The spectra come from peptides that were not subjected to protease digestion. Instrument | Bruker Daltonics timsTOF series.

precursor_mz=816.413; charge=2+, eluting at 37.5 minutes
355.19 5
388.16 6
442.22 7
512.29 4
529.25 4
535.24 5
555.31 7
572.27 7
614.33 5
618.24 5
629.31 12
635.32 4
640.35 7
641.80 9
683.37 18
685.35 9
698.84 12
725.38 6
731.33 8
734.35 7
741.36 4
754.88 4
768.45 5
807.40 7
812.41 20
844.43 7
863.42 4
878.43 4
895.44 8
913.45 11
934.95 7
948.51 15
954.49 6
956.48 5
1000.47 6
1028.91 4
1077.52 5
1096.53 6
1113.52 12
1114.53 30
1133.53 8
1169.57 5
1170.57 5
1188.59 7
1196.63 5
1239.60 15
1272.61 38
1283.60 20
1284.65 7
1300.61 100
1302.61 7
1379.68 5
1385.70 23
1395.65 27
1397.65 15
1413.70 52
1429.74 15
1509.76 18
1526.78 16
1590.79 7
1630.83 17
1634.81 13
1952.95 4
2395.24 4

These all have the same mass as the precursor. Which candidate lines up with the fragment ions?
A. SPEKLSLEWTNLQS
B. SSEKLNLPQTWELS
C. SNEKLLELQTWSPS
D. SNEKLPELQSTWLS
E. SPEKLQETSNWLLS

The answer is E. Per candidate, the matched b and y ions number 4 for A, 4 for B, 2 for C, 3 for D and 11 for E.

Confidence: 0.99
Interpreted peaks: 1077.52 is y9, 442.22 is b4, 555.31 is b5, 683.37 is b6, 812.41 is b7, 913.45 is b8, 1000.47 is b9, 1114.53 is b10, 1300.61 is b11, 1413.70 is b12, 1526.78 is b13, 614.33 is y5-H2O, 1429.74 is y12-H2O, 895.44 is b8-H2O, 1096.53 is b10-H2O, 1283.60 is b11-NH3, 641.80 is b11-H2O++, 1395.65 is b12-H2O, 698.84 is b12-NH3++, 1509.76 is b13-NH3, 754.88 is b13-H2O++, 1272.61 is a11, 1385.70 is a12, 807.40 is precursor-H2O++, 355.19 is int PEK, 388.16 is int SNW, 725.38 is int PEKLQE